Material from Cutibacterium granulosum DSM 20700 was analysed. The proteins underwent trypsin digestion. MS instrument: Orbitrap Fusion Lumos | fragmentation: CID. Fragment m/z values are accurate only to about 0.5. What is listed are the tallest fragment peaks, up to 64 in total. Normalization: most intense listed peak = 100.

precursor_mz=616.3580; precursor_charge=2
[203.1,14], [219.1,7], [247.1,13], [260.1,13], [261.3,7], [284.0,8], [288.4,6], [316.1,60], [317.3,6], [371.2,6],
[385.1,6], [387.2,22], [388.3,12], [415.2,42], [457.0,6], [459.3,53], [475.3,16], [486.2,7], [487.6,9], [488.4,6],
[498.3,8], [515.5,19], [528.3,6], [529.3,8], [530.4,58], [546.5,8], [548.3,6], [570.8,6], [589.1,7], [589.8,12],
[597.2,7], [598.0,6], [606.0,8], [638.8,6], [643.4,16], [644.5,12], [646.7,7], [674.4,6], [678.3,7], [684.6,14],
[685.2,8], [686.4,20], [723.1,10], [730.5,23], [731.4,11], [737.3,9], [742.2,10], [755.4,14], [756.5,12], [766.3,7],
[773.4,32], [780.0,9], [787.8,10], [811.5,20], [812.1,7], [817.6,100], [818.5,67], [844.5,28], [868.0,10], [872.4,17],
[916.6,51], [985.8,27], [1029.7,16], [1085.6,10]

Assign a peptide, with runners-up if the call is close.
MALVSSLAAQLK
ID confidence: 0.99

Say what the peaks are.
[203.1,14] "b2", [219.1,7] "?", [247.1,13] "?", [260.1,13] "y2", [261.3,7] "?", [284.0,8] "?", [288.4,6] "?", [316.1,60] "b3", [317.3,6] "?", [371.2,6] "y3-NH3",
[385.1,6] "?", [387.2,22] "a4", [388.3,12] "y3", [415.2,42] "b4", [457.0,6] "?", [459.3,53] "y4", [475.3,16] "?", [486.2,7] "?", [487.6,9] "?", [488.4,6] "?",
[498.3,8] "?", [515.5,19] "y10^2", [528.3,6] "?", [529.3,8] "?", [530.4,58] "y5", [546.5,8] "?", [548.3,6] "?", [570.8,6] "?", [589.1,7] "?", [589.8,12] "?",
[597.2,7] "?", [598.0,6] "?", [606.0,8] "?", [638.8,6] "?", [643.4,16] "y6", [644.5,12] "?", [646.7,7] "?", [674.4,6] "a7", [678.3,7] "?", [684.6,14] "?",
[685.2,8] "?", [686.4,20] "?", [723.1,10] "?", [730.5,23] "y7", [731.4,11] "y7+i", [737.3,9] "?", [742.2,10] "?", [755.4,14] "b8-H2O", [756.5,12] "?", [766.3,7] "?",
[773.4,32] "b8", [780.0,9] "?", [787.8,10] "?", [811.5,20] "?", [812.1,7] "?", [817.6,100] "y8", [818.5,67] "y8+i", [844.5,28] "b9", [868.0,10] "?", [872.4,17] "?",
[916.6,51] "y9", [985.8,27] "?", [1029.7,16] "y10", [1085.6,10] "b11"

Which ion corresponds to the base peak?
The m/z 817.6 peak is y8, meaning the last 8 residues (SSLAAQLK), charge 1+.

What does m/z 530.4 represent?
m/z 530.4 corresponds to y5, i.e. the last 5 residues (AAQLK), charge 1+.

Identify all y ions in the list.
y2, y3, y4, y5, y6, y7, y8, y9 and y10.

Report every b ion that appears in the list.
b2, b3, b4, b8, b9 and b11.